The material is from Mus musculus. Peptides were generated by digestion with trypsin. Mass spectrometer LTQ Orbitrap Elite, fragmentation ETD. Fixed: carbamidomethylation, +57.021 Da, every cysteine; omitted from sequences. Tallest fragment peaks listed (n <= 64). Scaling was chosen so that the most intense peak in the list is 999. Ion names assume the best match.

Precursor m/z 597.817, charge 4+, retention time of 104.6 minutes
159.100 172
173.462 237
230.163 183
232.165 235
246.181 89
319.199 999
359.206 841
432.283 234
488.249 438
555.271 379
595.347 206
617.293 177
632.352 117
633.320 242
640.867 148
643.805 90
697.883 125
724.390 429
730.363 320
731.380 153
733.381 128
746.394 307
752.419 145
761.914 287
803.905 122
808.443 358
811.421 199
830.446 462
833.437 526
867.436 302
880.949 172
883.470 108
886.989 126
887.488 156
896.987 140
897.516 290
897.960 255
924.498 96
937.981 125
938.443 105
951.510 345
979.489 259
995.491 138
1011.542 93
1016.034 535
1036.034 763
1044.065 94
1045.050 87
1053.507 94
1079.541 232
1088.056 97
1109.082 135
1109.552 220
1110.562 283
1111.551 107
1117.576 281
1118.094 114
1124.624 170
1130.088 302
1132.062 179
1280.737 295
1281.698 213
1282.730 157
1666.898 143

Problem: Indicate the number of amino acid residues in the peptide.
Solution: Length: 20 residues.

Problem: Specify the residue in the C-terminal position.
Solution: Lysine, i.e. K.

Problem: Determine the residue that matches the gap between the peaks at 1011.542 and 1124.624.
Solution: Observed 113.082, residue mass 113.084, matched to leucine or isoleucine (L/I).

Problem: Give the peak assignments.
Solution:
mz,ion
230.163,z2
232.165,c2
246.181,y2
319.199,c3
359.206,z3
432.283,c4
488.249,z4
555.271,z9 2+
595.347,c5
617.293,z5
633.320,z10 2+
640.867,c11 2+
697.883,c12 2+
724.390,c6
731.380,z6+H
733.381,z12 2+
746.394,y6
761.914,c13 2+
811.421,c7
830.446,c14 2+
833.437,z14 2+
867.436,z7
886.989,c15 2+
887.488,c15 2+ M+1
897.960,z15 2+
924.498,c8
951.510,c16 2+
979.489,z16 2+
995.491,z8
1011.542,c9
1016.034,c17 2+
1036.034,z17 2+
1079.541,z18 2+
1124.624,c10
1130.088,c19 2+
1280.737,c11

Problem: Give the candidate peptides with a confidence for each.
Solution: LTSLYESLSLRNQHLEEEVK, 99%

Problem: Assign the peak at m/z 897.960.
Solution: The signal at m/z 897.960 is annotated z15 2+: the last 15 residues (ESLSLRNQHLEEEVK), charge 2+.

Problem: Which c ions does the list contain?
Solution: c2, c3, c4, c5, c6, c7, c8, c9, c10, c11, c12, c13, c14, c15, c16, c17 and c19.

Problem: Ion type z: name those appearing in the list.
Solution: z2, z3, z4, z5, z7, z8, z9, z10, z12, z14, z15, z16, z17 and z18.

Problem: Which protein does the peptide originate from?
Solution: Serine/threonine-protein kinase MRCK alpha (Cdc42bpa, Q3UU96), residues 786 to 805.